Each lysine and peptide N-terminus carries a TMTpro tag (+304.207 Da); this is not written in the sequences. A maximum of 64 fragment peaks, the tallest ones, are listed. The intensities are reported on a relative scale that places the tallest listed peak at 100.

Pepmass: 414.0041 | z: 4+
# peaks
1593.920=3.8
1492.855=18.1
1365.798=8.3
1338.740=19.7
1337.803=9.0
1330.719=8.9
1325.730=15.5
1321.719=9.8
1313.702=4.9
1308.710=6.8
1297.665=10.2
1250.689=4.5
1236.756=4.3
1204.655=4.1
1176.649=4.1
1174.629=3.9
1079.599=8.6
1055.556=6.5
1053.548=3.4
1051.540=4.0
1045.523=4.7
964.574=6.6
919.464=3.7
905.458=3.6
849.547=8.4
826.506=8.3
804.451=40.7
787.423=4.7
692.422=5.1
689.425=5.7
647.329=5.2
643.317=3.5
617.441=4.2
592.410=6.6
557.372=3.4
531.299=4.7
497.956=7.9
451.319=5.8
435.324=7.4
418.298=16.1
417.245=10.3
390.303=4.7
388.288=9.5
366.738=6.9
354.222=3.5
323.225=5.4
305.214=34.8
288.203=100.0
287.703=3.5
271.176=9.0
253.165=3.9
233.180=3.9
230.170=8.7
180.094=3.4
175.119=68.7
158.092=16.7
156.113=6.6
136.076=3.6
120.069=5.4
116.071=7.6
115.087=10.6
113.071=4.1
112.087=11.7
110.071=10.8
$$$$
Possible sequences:
1. LRDDKELR, probability 99%
Modified residues: only the fixed ones; Formula: C59[13C]14H127N17[15N]4O21; Calculated mass: 1651.9866 Da; Precursor error: +0.4 ppm; Matched intensity: 57%; Protein: Fumarylacetoacetase (Fah, P35505); Position in protein: 96-103; Neutral mass: 1651.987 Da; Residues the ladder does not order: none
Peak labels: 112.087 = imm. R-NH3, 158.092 = y1-NH3, 175.119 = y1, 271.176 = y2-NH3, 287.703 = b2 2+, 288.203 = y2, 305.214 = tag ion, 390.303 = a1, 417.245 = y3, 418.298 = b1, 531.299 = y6-H2O 2+, 557.372 = b2-NH3, 689.425 = b3, 787.423 = b4-NH3, 804.451 = b4, 849.547 = y4, 964.574 = y5, 1079.599 = y6, 1236.756 = b5, 1337.803 = a6, 1365.798 = b6

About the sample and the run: The sample analysed here came from Mus musculus. Sample conditions: strain: C57BL/6J; genotype: wild type; mixed in run: ages 6, 15, 24 and 30 months. Proteolytic enzyme: trypsin. Instrument used: Orbitrap Fusion Lumos.